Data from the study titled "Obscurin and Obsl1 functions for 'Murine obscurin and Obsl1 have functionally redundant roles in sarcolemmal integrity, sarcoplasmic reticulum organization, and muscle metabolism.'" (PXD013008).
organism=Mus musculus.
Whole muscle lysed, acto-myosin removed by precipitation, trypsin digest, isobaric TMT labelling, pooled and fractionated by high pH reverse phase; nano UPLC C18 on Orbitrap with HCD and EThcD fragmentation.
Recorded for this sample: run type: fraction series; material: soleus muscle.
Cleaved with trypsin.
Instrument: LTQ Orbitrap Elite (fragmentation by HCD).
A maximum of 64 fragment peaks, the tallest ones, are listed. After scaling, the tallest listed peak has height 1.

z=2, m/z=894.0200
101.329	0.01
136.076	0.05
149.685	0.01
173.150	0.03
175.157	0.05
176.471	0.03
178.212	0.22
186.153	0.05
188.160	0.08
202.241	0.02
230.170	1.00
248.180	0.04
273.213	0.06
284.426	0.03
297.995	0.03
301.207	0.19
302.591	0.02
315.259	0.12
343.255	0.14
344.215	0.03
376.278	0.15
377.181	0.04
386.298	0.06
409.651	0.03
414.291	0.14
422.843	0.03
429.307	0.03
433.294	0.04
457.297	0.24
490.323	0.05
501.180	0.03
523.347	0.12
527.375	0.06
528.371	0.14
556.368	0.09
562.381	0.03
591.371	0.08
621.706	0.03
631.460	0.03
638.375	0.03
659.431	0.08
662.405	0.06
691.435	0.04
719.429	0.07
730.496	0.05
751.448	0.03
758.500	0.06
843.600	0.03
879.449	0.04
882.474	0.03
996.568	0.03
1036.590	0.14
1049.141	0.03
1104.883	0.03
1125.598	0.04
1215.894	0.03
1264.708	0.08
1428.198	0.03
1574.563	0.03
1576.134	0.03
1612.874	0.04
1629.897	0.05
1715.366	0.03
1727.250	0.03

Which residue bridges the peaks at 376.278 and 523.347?
The distance between the peaks is 147.069, which fits the residue mass of phenylalanine (F), 147.068.

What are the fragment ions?
tag ion 230.170, y(1)+ 376.278, b(5)+ 1036.590, y(2)+ 523.347, b(7)+ 1264.708, b(3)+ 758.500, Imm-Y 136.076, a(3)+ 730.496, b(1)+ 344.215, y(3)+ 638.375

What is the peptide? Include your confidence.
[TMT6plex]-NGK[TMT6plex]YDLDFK[TMT6plex] (prob. 99%)
Another precursor seems to contribute: [TMT6plex]-INVYYNEATGGK[TMT6plex] (2+, m/z 893.99): b(2)+ 457.297, y(3)+ 490.323, b(3)+ 556.368, y(4)+ 591.371, y(5)+ 662.405, b(4)+ 719.429